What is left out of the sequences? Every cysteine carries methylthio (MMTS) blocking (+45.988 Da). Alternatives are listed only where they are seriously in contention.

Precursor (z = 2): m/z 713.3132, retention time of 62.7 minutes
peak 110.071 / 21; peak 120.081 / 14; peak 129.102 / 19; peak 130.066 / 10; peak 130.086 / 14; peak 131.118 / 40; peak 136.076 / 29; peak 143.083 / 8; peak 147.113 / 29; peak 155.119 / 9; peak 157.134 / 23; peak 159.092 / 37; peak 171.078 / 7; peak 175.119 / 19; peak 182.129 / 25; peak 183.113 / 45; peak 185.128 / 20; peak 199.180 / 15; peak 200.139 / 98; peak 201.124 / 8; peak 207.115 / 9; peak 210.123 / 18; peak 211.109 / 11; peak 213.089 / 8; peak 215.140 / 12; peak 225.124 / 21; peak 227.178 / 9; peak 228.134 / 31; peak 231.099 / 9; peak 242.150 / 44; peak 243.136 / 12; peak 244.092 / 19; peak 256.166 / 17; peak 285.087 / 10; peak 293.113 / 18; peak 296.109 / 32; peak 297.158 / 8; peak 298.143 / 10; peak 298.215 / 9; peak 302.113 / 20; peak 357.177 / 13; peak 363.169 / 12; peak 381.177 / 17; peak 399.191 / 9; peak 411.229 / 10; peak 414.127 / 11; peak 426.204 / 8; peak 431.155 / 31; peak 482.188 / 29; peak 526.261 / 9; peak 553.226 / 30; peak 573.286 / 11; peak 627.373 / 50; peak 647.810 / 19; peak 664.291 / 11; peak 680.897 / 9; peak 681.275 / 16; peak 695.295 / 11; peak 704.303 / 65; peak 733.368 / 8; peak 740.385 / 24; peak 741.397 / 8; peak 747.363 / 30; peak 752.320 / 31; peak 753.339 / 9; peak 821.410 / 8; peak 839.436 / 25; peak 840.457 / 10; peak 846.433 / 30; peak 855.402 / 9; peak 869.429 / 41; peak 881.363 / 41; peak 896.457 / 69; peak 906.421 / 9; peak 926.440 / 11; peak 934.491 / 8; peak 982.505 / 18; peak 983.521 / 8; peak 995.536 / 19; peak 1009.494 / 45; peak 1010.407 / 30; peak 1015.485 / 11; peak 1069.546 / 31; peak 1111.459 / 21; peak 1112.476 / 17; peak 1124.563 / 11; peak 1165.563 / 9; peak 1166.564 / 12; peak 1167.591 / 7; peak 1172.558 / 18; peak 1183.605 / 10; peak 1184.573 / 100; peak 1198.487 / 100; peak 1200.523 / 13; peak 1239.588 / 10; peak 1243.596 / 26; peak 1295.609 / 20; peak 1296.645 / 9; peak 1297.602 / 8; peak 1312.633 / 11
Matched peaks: 147.113 = y1 +K, 296.109 = y2 +C, 482.188 = y3 +W, 553.226 = y4 +A, 752.320 = y6 +AQ, 881.363 = y7 +E, 1010.407 = y8 +E, 1111.459 = y9 +T, 1198.487 = y10 +S, 228.134 = b2 +QV, 129.102 = y1-H2O, 130.086 = y1-NH3, 210.123 = b2-H2O, 211.109 = b2-NH3, 297.158 = b3-H2O, 298.143 = b3-NH3, 399.191 = b4-NH3, 200.139 = a2, 704.303 = p-H2O²⁺, 159.092 = imm(W)
Peptide call: QVSTEEAQAWCK
Posterior probability: 99%
PTMs: only the fixed ones
Monoisotopic mass: 1424.6064 Da
Error: +3.8 ppm
Explained intensity: 31%
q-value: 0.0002
Taxon: Rattus norvegicus
Observed mass: 1424.612 Da
Order not shown by the fragments: Q1-V2, A7-Q8

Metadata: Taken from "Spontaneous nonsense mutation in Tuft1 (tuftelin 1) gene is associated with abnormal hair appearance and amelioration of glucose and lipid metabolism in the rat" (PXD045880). The analysed material came from Rattus norvegicus. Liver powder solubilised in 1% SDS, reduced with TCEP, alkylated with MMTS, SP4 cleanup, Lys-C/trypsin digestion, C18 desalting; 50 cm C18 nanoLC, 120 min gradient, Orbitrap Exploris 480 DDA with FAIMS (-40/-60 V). Conditions of this sample: strain: BXH6 recombinant inbred; material: liver; genotype: wild type. Digestion: trypsin. Instrument: Orbitrap Exploris 480, HCD.